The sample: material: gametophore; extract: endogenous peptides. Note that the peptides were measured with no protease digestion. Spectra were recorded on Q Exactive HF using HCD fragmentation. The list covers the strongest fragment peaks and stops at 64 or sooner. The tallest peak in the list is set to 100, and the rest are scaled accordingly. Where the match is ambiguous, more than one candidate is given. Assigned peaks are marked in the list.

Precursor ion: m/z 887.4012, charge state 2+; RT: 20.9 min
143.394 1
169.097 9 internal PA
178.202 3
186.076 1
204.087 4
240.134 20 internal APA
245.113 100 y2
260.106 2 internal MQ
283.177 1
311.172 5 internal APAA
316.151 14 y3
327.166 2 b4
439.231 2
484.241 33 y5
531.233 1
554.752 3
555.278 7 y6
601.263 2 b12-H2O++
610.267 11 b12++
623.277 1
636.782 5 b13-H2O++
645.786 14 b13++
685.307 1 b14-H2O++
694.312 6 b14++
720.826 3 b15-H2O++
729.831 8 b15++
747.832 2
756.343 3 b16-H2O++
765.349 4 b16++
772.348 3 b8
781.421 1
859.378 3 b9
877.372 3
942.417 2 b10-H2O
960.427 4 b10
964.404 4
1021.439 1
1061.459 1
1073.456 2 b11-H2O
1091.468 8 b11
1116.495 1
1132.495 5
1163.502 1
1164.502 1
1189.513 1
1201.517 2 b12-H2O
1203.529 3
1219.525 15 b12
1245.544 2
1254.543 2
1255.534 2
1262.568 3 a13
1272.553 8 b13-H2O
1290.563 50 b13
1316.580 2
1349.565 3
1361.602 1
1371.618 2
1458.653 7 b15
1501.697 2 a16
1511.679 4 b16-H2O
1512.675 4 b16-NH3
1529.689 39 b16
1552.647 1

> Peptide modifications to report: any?
None to report.

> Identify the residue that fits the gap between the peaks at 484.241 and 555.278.
Difference 71.037, in line with alanine (A) (residue mass 71.037).

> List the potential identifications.
1. TGPASKDDSTMQAPAAPE (confidence 0.99)

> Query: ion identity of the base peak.
The signal at m/z 245.113 corresponds to y2, namely the last 2 residues (PE), charge 1+.

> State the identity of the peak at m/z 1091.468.
Ion: b11. m/z: 1091.468. Corresponds to the first 11 residues (TGPASKDDSTM), charge 1+.